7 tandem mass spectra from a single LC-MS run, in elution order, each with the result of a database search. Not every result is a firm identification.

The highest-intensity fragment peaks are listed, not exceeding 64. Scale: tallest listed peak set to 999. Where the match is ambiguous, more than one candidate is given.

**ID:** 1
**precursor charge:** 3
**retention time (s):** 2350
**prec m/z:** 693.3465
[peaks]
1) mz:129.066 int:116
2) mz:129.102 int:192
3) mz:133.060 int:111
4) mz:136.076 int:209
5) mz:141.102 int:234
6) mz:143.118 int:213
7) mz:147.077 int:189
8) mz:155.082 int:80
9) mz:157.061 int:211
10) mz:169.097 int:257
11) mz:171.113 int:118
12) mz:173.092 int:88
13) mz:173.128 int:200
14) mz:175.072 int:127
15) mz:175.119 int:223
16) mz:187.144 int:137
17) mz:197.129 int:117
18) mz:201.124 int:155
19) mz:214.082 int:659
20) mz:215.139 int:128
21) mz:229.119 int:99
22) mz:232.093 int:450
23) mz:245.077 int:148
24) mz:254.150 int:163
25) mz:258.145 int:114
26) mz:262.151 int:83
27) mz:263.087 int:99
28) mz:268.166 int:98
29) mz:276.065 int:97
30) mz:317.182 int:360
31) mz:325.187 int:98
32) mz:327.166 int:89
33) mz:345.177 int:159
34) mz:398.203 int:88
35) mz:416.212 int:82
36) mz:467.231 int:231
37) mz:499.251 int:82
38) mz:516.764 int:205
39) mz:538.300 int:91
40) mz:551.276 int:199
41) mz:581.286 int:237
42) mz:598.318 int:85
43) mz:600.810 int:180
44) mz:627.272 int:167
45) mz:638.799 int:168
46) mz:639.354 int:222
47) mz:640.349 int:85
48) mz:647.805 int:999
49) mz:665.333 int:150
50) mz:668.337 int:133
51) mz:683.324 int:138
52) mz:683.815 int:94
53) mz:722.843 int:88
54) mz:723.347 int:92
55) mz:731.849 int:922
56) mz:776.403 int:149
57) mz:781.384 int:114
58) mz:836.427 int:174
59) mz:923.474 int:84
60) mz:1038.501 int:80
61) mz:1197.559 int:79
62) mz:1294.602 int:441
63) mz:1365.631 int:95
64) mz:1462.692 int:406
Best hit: SSGLATVPAPGLERDHGAVED
Confidence in the match: 99%
Elemental formula: C87H140N26O33 | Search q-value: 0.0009 | Neutral mass: 2077.018 Da | Stretches of unproven order: G11-D15, H16-V19, E20-D21
Fragment assignments: y2 263.087, y6 627.272, y11 1197.559, y12 1294.602, y12++ 647.805, y13 1365.631, y13++ 683.324, y14 1462.692, y14++ 731.849, y15++ 781.384, b2 175.072, b3 232.093, b4 345.177, b5 416.212, y2-H2O 245.077, y12-H2O++ 638.799, y14-H2O++ 722.843, b2-H2O 157.061, b3-H2O 214.082, b4-H2O 327.166, b5-H2O 398.203, b6-H2O 499.251, b7-H2O 598.318, a2 147.077, a4 317.182, GA internal 129.066, PA-CO internal 141.102, GL-CO internal 143.118, PG internal 155.082, PA internal 169.097, GL internal 171.113, AT internal 173.092, TV-CO internal 173.128, VP internal 197.129, TV internal 201.124, VE internal 229.119, SGL internal 258.145, VPA internal 268.166, PGLERD internal 668.337, y14-H2O++ isotope 723.347

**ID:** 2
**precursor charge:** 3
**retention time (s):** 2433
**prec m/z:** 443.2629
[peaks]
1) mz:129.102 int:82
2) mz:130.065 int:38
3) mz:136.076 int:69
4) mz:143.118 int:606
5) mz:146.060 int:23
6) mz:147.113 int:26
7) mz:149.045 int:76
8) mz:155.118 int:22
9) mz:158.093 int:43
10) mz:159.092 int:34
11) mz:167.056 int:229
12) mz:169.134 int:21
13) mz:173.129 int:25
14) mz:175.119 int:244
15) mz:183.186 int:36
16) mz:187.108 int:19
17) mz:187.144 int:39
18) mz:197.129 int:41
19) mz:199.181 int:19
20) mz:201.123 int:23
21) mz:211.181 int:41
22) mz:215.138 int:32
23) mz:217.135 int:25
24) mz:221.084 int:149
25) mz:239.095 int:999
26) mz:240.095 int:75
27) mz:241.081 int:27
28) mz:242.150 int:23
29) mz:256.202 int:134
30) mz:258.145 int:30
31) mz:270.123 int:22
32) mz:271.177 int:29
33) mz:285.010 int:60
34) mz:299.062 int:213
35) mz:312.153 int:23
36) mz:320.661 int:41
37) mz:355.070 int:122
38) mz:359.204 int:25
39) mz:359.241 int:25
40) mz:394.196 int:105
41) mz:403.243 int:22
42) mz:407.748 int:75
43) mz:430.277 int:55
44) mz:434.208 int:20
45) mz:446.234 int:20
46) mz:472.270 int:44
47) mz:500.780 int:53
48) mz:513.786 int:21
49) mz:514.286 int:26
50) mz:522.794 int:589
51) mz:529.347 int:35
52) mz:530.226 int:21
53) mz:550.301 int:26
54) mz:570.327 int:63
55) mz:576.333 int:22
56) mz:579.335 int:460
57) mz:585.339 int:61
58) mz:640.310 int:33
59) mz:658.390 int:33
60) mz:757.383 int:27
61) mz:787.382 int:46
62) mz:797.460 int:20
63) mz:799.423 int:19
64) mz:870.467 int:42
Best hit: unknown
Neutral mass: 1326.767 Da

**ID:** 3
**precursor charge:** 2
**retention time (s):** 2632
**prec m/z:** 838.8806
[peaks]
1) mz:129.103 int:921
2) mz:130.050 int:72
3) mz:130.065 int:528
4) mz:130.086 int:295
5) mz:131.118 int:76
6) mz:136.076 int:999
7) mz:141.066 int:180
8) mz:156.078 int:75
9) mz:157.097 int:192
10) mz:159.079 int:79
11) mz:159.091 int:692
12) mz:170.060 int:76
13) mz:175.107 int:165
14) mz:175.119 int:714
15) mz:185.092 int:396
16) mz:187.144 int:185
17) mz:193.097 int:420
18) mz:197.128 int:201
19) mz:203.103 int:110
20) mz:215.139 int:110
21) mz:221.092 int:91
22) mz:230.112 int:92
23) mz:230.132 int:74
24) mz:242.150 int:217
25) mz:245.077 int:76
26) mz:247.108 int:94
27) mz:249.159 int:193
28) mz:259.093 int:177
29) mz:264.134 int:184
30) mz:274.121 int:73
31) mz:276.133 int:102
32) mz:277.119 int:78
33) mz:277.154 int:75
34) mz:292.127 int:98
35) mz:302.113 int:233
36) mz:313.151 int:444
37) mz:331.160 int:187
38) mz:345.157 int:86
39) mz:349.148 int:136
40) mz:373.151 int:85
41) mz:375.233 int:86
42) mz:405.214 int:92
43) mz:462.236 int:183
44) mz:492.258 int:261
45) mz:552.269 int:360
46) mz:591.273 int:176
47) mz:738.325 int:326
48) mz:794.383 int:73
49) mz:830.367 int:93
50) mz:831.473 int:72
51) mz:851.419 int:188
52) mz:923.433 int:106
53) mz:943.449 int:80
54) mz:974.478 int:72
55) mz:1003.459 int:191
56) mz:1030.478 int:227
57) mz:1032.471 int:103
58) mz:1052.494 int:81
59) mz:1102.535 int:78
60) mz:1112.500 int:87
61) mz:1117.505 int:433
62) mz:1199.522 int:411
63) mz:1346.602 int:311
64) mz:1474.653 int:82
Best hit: TTQFSC(+57.02)TLGEKFEE
Confidence in the match: 99%
Elemental formula: C72H109N17O27S | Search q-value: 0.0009 | Neutral mass: 1675.747 Da | Stretches of unproven order: C6-T7, G9-E10, K11-E14
Fragment assignments: y4 552.269, y6 738.325, y7 851.419, y9 1112.500, y10 1199.522, y11 1346.602, y12 1474.653, b2 203.103, b3 331.160, y1-H2O 130.050, y2-H2O 259.093, b2-H2O 185.092, b3-H2O 313.151, a2 175.107, parent-NH3++ 830.367, EKF internal 405.214, GEKF internal 462.236

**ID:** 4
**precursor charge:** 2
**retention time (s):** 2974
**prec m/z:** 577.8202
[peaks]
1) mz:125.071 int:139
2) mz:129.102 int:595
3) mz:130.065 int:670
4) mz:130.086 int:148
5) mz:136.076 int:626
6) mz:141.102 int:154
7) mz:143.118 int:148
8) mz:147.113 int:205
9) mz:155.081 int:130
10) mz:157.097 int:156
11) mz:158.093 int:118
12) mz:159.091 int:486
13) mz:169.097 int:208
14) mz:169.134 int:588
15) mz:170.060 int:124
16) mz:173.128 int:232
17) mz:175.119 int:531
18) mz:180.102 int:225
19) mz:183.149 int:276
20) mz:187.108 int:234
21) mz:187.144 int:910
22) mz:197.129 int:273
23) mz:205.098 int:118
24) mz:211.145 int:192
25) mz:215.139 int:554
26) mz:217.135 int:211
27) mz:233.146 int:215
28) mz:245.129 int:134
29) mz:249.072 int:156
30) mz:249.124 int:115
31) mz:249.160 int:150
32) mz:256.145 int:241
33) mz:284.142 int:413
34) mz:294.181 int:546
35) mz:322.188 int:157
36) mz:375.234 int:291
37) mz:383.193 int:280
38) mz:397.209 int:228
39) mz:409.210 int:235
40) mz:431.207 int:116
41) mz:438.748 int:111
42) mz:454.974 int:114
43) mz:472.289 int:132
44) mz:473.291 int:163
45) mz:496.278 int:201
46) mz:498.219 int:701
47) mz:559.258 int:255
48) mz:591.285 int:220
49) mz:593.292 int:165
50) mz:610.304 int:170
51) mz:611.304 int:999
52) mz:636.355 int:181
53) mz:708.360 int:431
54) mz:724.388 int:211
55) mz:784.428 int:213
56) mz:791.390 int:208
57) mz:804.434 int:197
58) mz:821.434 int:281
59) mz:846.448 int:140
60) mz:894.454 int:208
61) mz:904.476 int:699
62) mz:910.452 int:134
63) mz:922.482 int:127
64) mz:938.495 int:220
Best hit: IPADVDPLTIT
Confidence in the match: 99%
Elemental formula: C52H87N11O18 | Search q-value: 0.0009 | Neutral mass: 1153.626 Da | Stretches of unproven order: I1-P2, A3-D4, I10-T11
Fragment assignments: y2 233.146, b2 211.145, b4 397.209, b5 496.278, b6 611.304, b7 708.360, b8 821.434, b9 922.482, y2-H2O 215.139, b6-H2O 593.292, b9-H2O 904.476, a2 183.149, PADV internal 383.193, PADVD internal 498.219

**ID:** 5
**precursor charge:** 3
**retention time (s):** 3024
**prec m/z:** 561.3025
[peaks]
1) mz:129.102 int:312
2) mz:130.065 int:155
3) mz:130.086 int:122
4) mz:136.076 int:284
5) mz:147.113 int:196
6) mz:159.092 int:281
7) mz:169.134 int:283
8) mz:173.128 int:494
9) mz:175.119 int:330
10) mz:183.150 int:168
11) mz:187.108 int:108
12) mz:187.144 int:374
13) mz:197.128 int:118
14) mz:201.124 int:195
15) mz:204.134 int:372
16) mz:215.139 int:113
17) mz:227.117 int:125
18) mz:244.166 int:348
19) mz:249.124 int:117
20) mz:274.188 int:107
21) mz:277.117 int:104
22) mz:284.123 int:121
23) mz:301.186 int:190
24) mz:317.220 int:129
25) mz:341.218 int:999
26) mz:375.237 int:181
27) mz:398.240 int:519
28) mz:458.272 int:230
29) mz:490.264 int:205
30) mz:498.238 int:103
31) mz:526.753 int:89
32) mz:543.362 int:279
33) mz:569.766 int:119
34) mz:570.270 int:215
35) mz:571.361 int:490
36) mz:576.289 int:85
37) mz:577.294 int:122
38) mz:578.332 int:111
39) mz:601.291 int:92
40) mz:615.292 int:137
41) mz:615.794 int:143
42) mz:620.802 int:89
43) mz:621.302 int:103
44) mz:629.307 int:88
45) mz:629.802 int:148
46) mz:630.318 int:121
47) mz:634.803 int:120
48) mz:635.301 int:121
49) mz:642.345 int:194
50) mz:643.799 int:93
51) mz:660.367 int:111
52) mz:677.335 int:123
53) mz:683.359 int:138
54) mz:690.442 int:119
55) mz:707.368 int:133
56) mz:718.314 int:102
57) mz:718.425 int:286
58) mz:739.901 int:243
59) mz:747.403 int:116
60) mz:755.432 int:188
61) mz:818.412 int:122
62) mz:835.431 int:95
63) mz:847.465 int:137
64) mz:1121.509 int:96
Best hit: SRLTIFEQENFLGK
Confidence in the match: 99%
Elemental formula: C76H120N20O23 | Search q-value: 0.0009 | Neutral mass: 1680.886 Da | Stretches of unproven order: S1-T4, N10-F11
Fragment assignments: y1 147.113, y2 204.134, y3 317.220, y5 578.332, y6 707.368, y7 835.431, b4 458.272, b5 571.361, b6 718.425, b7 847.465, y1-H2O 129.102, y1-NH3 130.086, y2-NH3 187.108, y7-NH3 818.412, b2-NH3 227.117, b10-NH3++ 601.291, a5 543.362

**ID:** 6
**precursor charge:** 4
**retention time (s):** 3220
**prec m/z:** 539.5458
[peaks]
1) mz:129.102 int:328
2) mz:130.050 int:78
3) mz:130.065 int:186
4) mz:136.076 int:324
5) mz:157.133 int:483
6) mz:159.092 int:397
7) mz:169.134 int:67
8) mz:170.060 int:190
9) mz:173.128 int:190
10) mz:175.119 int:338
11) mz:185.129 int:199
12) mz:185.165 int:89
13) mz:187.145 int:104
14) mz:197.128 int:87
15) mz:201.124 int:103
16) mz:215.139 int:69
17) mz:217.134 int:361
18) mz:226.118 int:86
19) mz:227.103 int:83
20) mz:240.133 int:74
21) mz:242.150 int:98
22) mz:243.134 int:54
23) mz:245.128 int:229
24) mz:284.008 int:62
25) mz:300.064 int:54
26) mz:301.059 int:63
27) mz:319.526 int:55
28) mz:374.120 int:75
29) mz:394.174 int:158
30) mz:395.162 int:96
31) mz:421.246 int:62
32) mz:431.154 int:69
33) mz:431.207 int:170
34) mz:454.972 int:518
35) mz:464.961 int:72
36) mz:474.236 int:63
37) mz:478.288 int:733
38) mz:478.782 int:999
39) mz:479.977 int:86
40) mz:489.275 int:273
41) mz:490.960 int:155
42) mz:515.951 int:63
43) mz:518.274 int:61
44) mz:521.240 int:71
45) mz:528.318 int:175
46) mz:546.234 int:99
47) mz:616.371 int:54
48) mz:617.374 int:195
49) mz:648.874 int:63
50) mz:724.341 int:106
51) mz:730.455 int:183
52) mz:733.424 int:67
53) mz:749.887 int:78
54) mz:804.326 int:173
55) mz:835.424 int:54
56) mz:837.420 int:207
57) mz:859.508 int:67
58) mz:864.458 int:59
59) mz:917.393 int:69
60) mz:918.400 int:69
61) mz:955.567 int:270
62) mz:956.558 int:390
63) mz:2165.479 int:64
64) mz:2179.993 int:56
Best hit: ALPFWNEEIVPQ(+0.98)IKEGKR
Confidence in the match: 90%
Elemental formula: C100H155N25O28 | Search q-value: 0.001 | Neutral mass: 2154.154 Da | Stretches of unproven order: A1-L2, P3-I9, E15-K17
Fragment assignments: y1 175.119, y4 489.275, y5 617.374, y6 730.455, y7 859.508, y8 956.558, y8++ 478.782, y8+++ 319.526, y9++ 528.318, b2 185.129, y7-H2O++ 421.246, a2 157.133, PFW internal 431.207, W immonium 159.092

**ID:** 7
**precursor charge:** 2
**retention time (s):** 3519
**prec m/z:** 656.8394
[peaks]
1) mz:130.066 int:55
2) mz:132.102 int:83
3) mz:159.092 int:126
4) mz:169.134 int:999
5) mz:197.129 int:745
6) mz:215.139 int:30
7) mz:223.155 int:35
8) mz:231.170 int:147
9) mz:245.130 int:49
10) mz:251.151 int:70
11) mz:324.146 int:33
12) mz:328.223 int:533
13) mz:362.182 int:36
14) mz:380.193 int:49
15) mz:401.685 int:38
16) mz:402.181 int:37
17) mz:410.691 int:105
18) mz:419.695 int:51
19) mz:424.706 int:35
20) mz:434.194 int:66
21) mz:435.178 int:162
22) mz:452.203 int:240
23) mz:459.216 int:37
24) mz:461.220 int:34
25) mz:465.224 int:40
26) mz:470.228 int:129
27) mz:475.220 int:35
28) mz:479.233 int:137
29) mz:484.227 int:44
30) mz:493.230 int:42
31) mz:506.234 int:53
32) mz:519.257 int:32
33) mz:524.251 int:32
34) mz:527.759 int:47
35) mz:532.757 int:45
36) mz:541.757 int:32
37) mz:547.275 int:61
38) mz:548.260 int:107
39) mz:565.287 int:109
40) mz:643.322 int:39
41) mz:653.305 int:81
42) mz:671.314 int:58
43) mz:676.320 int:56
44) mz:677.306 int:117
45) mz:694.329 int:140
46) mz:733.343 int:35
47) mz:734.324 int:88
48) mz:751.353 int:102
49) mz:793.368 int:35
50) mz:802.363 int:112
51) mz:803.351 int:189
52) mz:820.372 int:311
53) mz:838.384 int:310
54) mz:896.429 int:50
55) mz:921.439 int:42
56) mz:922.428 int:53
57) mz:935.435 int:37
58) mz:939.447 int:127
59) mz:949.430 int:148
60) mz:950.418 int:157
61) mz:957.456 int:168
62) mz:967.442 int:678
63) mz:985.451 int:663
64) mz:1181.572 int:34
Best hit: QWHLEGSFPVL
Confidence in the match: 99%
Elemental formula: C63H89N15O16 | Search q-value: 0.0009 | Neutral mass: 1311.664 Da | Stretches of unproven order: Q1-H3
Fragment assignments: y1 132.102, y2 231.170, y3 328.223, b3 452.203, b4 565.287, b5 694.329, b6 751.353, b7 838.384, b7++ 419.695, b8 985.451, b8++ 493.230, b9++ 541.757, b10 1181.572, b3-H2O 434.194, b3-NH3 435.178, b4-H2O 547.275, b4-NH3 548.260, b5-H2O 676.320, b5-NH3 677.306, b6-H2O 733.343, b6-NH3 734.324, b7-H2O 820.372, b7-H2O++ 410.691, b8-H2O 967.442, b8-H2O++ 484.227, a8 957.456, PV-CO internal 169.134, PV internal 197.129, HL-CO internal 223.155, FP internal 245.130, HL internal 251.151, WH internal 324.146, HLE-H2O internal 362.182, HLE internal 380.193, W immonium 159.092

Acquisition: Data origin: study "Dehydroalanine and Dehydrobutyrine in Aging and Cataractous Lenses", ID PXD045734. Taxon: Homo sapiens. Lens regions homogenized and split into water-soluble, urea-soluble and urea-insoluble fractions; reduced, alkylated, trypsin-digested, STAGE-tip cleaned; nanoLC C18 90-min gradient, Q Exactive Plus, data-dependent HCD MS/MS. Sample details: material: lens fiber cells; extract: urea-insoluble fraction; lens region: inner nucleus. The protease used was trypsin. Fragmentation: HCD.